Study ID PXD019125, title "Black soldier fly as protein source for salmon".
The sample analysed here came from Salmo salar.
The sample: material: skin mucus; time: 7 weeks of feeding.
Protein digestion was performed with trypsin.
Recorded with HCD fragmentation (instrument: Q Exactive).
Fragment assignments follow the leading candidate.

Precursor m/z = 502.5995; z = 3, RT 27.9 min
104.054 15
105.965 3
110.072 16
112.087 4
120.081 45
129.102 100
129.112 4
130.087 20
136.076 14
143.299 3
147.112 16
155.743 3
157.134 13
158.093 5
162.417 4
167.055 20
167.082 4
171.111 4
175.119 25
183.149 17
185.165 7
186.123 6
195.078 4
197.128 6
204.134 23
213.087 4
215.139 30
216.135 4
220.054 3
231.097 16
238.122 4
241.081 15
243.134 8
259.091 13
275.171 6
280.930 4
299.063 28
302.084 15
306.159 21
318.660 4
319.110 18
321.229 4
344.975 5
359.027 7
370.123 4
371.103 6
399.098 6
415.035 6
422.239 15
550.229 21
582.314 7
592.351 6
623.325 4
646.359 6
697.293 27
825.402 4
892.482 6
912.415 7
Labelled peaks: 147.112 y1 +K, 204.134 y2 +G, 275.171 y3 +A, 422.239 y4 +F, 592.351 y6 +AV, 892.482 y9 +GDK, 243.134 b2 +IE, 129.102 y1-18, 130.087 y1-17, 186.123 y2-18, 623.325 y12-18(2+), 215.139 a2, 120.081 imm. F
Rank 1: IEEELGDKAVFAGK
Probability correct: 99%
Modifications: none
Elemental formula: C67H108N16O23
Precursor error: -0.4 ppm
Intensity explained: 40%
Backbone bonds with an ion: 7 of 13
Precursor neutral mass: 1504.777 Da
Order taken from the database: I1-E2, E3-L5, G6-K8, A9-V10